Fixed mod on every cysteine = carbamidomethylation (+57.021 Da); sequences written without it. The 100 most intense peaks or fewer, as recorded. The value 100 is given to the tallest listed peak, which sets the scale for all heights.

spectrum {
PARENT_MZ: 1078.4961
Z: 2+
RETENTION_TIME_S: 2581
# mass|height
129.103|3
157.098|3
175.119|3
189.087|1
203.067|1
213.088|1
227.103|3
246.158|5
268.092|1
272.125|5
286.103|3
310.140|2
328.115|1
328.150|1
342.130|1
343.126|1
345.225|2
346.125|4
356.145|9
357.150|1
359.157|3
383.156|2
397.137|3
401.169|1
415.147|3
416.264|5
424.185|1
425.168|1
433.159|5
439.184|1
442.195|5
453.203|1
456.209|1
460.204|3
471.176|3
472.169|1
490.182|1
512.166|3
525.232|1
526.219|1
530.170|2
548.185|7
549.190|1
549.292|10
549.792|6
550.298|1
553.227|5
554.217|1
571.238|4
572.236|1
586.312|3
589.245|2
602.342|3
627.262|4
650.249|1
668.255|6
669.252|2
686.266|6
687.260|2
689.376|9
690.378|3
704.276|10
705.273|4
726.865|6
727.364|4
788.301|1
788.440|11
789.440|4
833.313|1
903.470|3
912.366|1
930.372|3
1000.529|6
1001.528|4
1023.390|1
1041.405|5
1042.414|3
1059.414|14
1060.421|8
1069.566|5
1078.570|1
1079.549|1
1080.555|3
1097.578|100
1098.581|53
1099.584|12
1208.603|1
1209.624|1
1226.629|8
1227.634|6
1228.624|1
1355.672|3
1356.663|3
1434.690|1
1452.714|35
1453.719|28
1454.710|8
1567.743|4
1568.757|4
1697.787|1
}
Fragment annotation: 175.119 (y1), 246.158 (y2), 345.225 (y3), 416.264 (y4), 602.342 (y5), 689.376 (y6), 788.440 (y7), 903.470 (y8), 1000.529 (y9), 1097.578 (y10), 549.292 (y10²⁺), 1226.629 (y11), 1355.672 (y12), 1452.714 (y13), 726.865 (y13²⁺), 1567.743 (y14), 157.098 (b2), 272.125 (b3), 359.157 (b4), 460.204 (b5), 589.245 (b6), 704.276 (b7), 930.372 (b9), 1059.414 (b10), 1080.555 (y10-NH3), 1208.603 (y11-H2O), 442.195 (b5-H2O), 571.238 (b6-H2O), 686.266 (b7-H2O), 912.366 (b9-H2O), 1041.405 (b10-H2O), 129.103 (a2), 189.087 (ST internal), 203.067 (DS internal), 213.088 (DP internal), 227.103 (PE internal), 310.140 (PPD internal), 328.115 (TED-H2O internal), 342.130 (EDP internal), 346.125 (TED internal), 356.145 (PEE internal), 433.159 (DSTE internal), 439.184 (EPPD internal), 453.203 (PEEP internal), 471.176 (EDPE internal), 357.150 (PEE internal 13C), 549.792 (y10²⁺ 13C), 550.298 (y10²⁺ 13C2), 572.236 (b6-H2O 13C), 690.378 (y6 13C), 727.364 (y13²⁺ 13C), 789.440 (y7 13C), 1001.528 (y9 13C), 1042.414 (b10-H2O 13C), 1060.421 (b10 13C), 1098.581 (y10 13C), 1099.584 (y10 13C2), 1227.634 (y11 13C), 1453.719 (y13 13C), 1454.710 (y13 13C2), 1568.757 (y14 13C)
Proposed sequence: GVDSTEDPEEPPDVSWAVAR
Probability correct: 0.99
Modifications: none | Formula: C92H138N24O36 | Backbone bonds with an ion: 18 of 19 | Neutral mass: 2154.978 Da

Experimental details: The sample was sourced from Homo sapiens. The method of fragmentation was HCD.